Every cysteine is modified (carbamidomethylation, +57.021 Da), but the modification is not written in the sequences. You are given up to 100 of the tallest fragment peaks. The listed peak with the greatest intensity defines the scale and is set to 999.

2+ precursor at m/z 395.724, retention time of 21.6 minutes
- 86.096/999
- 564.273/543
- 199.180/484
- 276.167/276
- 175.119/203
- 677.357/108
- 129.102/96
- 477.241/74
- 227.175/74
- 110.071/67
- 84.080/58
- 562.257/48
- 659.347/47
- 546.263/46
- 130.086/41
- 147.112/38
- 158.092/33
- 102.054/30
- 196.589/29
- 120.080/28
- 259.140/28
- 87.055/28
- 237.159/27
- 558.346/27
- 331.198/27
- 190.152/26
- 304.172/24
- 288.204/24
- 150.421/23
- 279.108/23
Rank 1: LLSSNTR - 0.95
Modifications: none
Molecular formula: C32H59N11O12
Calculated monoisotopic mass: 789.4345 Da
Explained intensity: 82%
Order not shown by the fragments: S4-N5
Identified fragments: 175.12 = y1, 276.17 = y2, 477.24 = y4, 564.27 = y5, 677.36 = y6, 227.18 = b2, 158.09 = y1-NH3, 259.14 = y2-NH3, 546.26 = y5-H2O, 659.35 = y6-H2O, 199.18 = a2, 86.10 = imm(L/I), 87.06 = imm(N)

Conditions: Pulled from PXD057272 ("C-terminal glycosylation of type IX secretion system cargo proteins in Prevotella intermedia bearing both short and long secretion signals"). Species sampled: Prevotella intermedia ATCC 25611 = DSM 20706. Recorded for this sample: strain: ATCC 25611; medium: brain-heart infusion and tryptic soy broth with hemin, vitamin K and cysteine; time: 24 h growth. The enzyme used for digestion was trypsin. For these measurements the instrument was Orbitrap Fusion Lumos.